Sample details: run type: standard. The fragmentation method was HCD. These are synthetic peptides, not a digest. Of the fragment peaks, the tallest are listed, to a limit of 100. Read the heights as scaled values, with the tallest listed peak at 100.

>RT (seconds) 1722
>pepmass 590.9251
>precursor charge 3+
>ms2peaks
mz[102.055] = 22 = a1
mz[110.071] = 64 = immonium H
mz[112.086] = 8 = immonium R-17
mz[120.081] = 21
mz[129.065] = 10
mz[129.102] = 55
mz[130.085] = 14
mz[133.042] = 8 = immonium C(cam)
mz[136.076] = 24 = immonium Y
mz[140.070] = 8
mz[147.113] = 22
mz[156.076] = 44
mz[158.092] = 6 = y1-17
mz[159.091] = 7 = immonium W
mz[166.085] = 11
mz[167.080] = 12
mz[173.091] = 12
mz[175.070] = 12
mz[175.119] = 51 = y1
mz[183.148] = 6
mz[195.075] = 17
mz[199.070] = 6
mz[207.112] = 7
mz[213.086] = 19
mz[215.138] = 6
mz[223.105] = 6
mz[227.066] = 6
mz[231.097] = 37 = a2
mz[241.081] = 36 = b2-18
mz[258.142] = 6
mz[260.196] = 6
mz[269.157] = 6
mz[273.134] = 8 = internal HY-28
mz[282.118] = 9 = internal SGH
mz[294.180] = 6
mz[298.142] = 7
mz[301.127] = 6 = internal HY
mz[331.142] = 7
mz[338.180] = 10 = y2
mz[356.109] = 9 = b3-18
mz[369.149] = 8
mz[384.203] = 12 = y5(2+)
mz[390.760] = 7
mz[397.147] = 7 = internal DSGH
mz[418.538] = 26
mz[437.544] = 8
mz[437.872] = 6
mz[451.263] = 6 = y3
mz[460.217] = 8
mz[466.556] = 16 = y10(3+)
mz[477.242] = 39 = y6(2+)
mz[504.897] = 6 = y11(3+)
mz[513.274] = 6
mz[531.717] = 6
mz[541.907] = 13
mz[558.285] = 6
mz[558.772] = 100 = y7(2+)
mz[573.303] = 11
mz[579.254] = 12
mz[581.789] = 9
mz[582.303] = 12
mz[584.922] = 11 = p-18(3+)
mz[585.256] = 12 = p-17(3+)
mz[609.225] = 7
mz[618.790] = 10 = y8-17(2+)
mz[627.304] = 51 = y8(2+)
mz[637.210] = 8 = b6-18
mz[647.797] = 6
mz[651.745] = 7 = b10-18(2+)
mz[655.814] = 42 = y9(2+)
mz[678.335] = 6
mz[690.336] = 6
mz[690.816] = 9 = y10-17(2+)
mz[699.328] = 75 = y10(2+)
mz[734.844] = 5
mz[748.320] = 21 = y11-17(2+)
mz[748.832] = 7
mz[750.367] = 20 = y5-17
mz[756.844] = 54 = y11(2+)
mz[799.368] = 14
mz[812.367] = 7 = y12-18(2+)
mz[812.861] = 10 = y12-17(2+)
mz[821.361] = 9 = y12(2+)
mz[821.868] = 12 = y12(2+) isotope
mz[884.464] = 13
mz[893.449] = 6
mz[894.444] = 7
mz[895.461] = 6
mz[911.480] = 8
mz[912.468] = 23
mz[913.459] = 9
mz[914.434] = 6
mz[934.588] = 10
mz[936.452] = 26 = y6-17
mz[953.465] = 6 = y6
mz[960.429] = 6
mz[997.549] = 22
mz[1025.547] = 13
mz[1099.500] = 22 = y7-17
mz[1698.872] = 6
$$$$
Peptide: EEDSGHYWC[+57.0215]RIYR
Confidence in the match: 99%
Formula: C77H107N23O24S
Calculated monoisotopic mass: 1769.7580 Da
Cleavages seen: 11 of 12
Observed mass: 1769.753 Da
Order taken from the database: C9-R10